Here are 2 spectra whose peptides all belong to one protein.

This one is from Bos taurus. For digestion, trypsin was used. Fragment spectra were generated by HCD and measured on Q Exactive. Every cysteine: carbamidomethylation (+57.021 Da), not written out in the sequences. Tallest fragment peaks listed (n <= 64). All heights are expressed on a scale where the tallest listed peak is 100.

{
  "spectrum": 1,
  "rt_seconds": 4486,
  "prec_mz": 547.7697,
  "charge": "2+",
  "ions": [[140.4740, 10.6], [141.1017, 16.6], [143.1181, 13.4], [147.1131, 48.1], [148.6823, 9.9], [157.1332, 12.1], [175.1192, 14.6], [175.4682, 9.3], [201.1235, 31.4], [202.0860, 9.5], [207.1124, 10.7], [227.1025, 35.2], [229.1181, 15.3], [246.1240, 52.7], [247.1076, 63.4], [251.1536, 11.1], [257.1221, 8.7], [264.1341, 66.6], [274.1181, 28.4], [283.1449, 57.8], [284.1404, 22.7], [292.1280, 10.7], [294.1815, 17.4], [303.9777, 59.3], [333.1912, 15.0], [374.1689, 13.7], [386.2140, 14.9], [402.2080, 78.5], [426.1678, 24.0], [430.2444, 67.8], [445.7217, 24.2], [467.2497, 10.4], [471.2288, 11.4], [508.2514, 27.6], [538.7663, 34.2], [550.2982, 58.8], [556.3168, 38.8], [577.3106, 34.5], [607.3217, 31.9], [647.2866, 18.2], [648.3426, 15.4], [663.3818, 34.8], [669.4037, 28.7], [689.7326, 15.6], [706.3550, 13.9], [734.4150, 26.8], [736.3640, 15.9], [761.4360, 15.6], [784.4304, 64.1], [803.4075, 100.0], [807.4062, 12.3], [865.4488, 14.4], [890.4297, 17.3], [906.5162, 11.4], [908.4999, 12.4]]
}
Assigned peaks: 803.4075 -> y6, 402.2080 -> y6^2+, 430.2444 -> y3, 264.1341 -> a2, 147.1131 -> y1, 577.3106 -> y4, 538.7663 -> p-18^2+, 274.1181 -> b2-18, 647.2866 -> b5-18, 333.1912 -> y2, 706.3550 -> y5, 374.1689 -> internal PEF, 292.1280 -> b2
ID: QYPEFPWK (confidence 99%)

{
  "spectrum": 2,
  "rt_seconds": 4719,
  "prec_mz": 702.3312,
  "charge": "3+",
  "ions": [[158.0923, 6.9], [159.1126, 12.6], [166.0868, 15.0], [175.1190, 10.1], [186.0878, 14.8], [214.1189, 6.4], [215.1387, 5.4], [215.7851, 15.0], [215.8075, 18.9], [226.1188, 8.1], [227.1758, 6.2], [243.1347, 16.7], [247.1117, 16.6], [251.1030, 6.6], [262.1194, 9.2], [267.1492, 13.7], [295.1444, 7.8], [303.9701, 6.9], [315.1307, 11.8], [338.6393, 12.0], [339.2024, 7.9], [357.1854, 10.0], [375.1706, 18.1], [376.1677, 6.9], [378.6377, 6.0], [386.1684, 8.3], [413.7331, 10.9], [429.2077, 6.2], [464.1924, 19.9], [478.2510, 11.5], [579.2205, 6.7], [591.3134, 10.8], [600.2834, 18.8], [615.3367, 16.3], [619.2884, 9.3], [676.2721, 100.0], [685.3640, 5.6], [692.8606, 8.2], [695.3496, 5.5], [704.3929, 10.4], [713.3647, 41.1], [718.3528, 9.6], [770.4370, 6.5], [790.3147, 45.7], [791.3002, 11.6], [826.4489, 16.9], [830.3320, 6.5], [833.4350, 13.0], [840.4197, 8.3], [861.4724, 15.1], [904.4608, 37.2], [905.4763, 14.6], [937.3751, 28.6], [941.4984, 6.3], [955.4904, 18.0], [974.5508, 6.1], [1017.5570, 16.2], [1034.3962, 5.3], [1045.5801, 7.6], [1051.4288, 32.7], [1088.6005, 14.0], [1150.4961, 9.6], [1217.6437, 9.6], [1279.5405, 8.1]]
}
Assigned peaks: 676.2721 -> y5, 790.3147 -> y6, 713.3647 -> b6, 1051.4288 -> y8, 937.3751 -> y7, 464.1924 -> y3, 600.2834 -> b5, 375.1706 -> b3, 955.4904 -> b8, 826.4489 -> b7, 243.1347 -> internal LE, 247.1117 -> b2, 338.6393 -> y5^2+, 175.1190 -> y1, 1150.4961 -> y9, 262.1194 -> internal NF, 1279.5405 -> y10, 226.1188 -> internal QP, 339.2024 -> internal PQI, 158.0923 -> y1-17, 579.2205 -> y4, 214.1189 -> internal VN, 227.1758 -> internal IL, 695.3496 -> b6-18, 215.1387 -> internal LE-28, 1034.3962 -> y8-17
ID: VM[Oxidation]QPQILEVNFNPDCER (confidence 99%)

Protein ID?
Tubulin tyrosine ligase like 12 (TTLL12, Q08E58).

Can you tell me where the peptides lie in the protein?
QYPEFPWK (549-556), VMQPQILEVNFNPDCER (609-625).

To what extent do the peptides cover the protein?
They cover 4% of the protein, 25 of its 655 residues.